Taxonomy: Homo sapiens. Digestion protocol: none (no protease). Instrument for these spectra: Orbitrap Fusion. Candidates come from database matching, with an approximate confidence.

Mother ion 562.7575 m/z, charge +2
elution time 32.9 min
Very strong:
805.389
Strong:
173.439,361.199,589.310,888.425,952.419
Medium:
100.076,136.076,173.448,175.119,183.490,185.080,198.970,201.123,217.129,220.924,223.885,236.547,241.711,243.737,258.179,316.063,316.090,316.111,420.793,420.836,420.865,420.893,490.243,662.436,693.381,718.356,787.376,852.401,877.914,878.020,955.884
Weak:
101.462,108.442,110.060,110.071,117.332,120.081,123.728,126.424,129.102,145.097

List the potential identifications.
- ATM[+15.9949]SEVEWR 0.99

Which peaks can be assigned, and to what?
{"a2": 145.10, "y1": 175.12, "y2": 361.20, "y3": 490.24, "y4": 589.31, "y5": 718.36, "y6-18": 787.38, "y6": 805.39, "y7-64": 888.43, "y7": 952.42}

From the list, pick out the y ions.
y1, y2, y3, y4, y5, y6 and y7.

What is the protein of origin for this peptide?
Signal recognition particle subunit SRP68 (SRP68, Q9UHB9), residues 291 to 299.

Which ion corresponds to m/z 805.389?
At m/z 805.389 the ion is y6, which denotes the last 6 residues (SEVEWR), charge 1+.